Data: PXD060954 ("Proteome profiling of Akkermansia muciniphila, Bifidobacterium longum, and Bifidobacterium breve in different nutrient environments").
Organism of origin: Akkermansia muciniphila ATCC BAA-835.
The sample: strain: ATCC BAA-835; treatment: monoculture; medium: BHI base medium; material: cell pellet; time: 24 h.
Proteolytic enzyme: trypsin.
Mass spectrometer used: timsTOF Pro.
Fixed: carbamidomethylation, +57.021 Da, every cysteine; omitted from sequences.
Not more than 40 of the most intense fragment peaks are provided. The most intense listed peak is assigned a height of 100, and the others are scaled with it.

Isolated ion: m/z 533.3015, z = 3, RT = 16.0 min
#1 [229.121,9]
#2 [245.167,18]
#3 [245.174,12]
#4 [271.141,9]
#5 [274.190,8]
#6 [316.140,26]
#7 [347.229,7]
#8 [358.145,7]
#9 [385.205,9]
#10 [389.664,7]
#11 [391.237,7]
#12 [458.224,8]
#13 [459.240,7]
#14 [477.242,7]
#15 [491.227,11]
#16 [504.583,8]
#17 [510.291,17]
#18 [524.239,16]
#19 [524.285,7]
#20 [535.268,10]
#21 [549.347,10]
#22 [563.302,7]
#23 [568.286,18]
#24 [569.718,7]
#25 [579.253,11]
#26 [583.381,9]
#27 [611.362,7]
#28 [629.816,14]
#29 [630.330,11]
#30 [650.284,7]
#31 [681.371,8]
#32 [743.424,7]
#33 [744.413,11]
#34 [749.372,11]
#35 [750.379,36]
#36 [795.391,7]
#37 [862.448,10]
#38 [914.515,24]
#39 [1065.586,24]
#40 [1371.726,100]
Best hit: IILDTGAPHAVYISK (90%)
PTMs: none
Calculated monoisotopic mass: 1596.8875 Da
Error: -3.0 ppm
Share of listed intensity explained: 36%
Bonds covered: 5 of 14
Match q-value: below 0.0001
Taxon: Akkermansia muciniphila
Observed mass: 1596.883 Da
Annotated peaks: 347.229 is y3+ | 510.291 is y4+ | 563.302 is y11-H2O++ | 568.286 is int. PHAVY | 629.816 is y12++ | 681.371 is int. PHAVYI | 914.515 is y8+ | 1371.726 is y13+